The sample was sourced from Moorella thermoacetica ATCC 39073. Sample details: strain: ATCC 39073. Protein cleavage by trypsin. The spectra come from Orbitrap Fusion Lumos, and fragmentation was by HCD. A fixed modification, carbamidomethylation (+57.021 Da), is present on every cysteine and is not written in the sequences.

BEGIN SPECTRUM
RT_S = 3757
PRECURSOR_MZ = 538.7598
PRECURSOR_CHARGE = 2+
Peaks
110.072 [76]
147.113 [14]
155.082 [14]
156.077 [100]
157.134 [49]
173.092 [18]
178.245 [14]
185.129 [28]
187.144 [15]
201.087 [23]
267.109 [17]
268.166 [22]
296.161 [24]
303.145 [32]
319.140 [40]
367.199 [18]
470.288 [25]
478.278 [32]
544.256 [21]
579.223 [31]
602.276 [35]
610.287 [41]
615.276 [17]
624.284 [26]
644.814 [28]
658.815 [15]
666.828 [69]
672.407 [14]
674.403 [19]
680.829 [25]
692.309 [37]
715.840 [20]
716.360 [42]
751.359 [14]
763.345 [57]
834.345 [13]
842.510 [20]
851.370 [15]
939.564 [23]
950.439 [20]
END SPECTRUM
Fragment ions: 319.14 -> y2 +HY, 579.22 -> y4 +ME, 692.31 -> y5 +L, 763.35 -> y6 +A, 201.09 -> b2 +EA, 296.16 -> b3-H2O, 367.20 -> b4-H2O, 173.09 -> a2, 110.07 -> H immonium
Rank 1: EAIALMEHY 99%
Mods: none
Calculated monoisotopic mass: 1075.5008 Da
Precursor mass error: +3.9 ppm
Bonds covered: 5 of 8
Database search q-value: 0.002
Specificity: one end was not made by the enzyme
Order not fixed by the main ion series: E1-A2, M6-E7, H8-Y9